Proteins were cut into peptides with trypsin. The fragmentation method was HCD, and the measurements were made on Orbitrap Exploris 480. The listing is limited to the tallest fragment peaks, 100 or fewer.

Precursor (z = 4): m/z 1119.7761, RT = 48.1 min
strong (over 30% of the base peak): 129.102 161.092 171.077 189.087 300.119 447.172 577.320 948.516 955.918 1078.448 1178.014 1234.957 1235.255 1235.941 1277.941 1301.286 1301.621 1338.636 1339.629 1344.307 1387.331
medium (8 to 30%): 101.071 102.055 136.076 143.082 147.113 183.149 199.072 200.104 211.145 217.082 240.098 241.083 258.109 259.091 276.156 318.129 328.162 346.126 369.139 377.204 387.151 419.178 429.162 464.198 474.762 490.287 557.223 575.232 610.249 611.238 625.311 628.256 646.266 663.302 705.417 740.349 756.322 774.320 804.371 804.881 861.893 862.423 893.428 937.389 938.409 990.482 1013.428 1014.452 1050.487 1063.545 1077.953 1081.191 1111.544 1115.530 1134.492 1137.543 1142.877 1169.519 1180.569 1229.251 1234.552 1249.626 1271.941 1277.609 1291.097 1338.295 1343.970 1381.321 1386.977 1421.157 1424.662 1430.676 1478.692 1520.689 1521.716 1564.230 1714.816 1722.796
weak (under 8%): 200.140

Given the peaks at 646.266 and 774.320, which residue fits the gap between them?
The gap equals 128.054 and corresponds to glutamine (Q), which has a residue mass of 128.059.

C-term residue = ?
That is lysine (K).

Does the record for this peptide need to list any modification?
Nope.

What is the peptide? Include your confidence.
TSEEQAQYLADLSAKYPIISIEDGMDENDWDGWKSLTEK
How sure: 99%

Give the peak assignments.
101.07: imm(Q)
102.06: imm(E)
129.10: y1-H2O
136.08: imm(Y)
147.11: y1
161.09: a2
171.08: b2-H2O
183.15: int PI-CO
189.09: b2
199.07: int SE-H2O
200.10: int QA
200.14: int AK
211.15: int PI
217.08: int SE
240.10: int EQ-H2O
241.08: int EE-H2O
258.11: int EQ
259.09: int EE
276.16: y2
300.12: b3-H2O
318.13: b3
328.16: int QAQ
346.13: int SEE
369.14: int EEQ-H2O
377.20: y3
387.15: int EEQ
419.18: a4
429.16: b4-H2O
447.17: b4
474.76: y8²⁺
490.29: y4
557.22: b5-H2O
575.23: b5
577.32: y5
625.31: y10²⁺
628.26: b6-H2O
646.27: b6
705.42: y6
756.32: b7-H2O
774.32: b7
804.37: y13²⁺
861.89: y14²⁺
893.43: y23³⁺
937.39: b8
948.52: y8
955.92: y16²⁺
990.48: y25³⁺
1013.43: y17²⁺
1050.49: b9
1063.55: y9
1077.95: y18²⁺
1078.45: y18²⁺ isotope
1115.53: precursor-NH3⁴⁺
1134.49: y19²⁺
1142.88: y30³⁺
1178.01: y20²⁺
1180.57: y31³⁺
1234.55: y21²⁺
1249.63: y10
1277.61: y33³⁺
1277.94: y33³⁺ isotope
1291.10: y22²⁺
1301.29: y34³⁺
1301.62: y34³⁺ isotope
1339.63: y23²⁺
1343.97: y35³⁺
1344.31: y35³⁺ isotope
1386.98: y36³⁺
1421.16: y24²⁺
1478.69: y12
1564.23: y27²⁺

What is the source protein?
Enolase (eno, F0RF21, Cellulophaga lytica), residues 268 to 306.

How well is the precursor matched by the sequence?
Calculated m/z 1119.7732 implies an error of +2.6 ppm.

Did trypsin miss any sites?
The chain stayed uncut after K15 and K34, which makes 2.